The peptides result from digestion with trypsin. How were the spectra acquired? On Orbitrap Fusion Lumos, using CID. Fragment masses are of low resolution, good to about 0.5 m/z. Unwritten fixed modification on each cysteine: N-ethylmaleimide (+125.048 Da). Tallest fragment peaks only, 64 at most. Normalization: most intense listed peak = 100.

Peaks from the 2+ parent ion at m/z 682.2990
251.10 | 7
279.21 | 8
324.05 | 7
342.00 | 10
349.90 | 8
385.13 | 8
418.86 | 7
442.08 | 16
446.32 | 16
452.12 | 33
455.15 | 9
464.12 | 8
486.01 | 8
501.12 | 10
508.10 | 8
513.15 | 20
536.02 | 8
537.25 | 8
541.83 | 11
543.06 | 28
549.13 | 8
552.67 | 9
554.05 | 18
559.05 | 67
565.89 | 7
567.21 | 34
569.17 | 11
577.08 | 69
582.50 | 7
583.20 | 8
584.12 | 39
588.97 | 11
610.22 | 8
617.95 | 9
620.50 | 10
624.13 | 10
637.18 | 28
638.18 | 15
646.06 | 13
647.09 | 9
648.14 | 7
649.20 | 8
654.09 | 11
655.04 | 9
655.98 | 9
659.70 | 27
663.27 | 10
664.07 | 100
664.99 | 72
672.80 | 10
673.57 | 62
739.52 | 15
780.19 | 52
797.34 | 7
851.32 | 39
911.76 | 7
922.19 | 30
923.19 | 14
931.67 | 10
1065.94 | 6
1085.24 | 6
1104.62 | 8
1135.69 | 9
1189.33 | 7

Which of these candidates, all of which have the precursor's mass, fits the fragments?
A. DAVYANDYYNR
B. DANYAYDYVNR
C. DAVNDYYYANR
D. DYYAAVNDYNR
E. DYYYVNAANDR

Option D. The b and y ions that match come to 3 for A, 3 for B, 2 for C, 13 for D and 6 for E.

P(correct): 99%
Fragment annotation: a(2)+ (251.10); b(3)+ (442.08); y(3)+ (452.12); b(4)+ (513.15); y(4)-H2O+ (549.13); y(4)+ (567.21); b(5)+ (584.12); precursor-H2O++ (673.57); y(6)+ (780.19); b(7)+ (797.34); y(7)+ (851.32); b(10)+ (1189.33)